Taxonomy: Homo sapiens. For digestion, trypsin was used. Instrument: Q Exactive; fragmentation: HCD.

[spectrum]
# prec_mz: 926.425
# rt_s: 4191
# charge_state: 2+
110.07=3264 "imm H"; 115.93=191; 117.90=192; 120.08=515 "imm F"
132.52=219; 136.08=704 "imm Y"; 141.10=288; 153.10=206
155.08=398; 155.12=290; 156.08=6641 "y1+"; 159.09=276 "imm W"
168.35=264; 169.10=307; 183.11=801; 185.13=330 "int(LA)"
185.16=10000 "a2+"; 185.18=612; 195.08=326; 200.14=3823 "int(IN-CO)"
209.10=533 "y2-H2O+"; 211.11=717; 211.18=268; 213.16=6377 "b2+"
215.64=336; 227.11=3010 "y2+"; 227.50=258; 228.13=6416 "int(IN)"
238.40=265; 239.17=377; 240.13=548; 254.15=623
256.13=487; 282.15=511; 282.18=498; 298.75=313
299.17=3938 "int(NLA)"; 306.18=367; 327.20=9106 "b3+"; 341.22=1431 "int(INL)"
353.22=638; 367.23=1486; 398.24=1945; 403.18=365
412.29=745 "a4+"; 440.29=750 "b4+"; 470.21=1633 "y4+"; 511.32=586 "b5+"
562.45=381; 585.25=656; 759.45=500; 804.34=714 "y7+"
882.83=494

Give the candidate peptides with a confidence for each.
VINLANEM[Oxidation]FGYNGWAH
ID confidence: high

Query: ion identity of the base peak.
m/z: 185.16 | Ion: a2+ | Description: the first 2 residues (VI), charge 1+, minus CO

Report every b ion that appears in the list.
b2, b3, b4 and b5.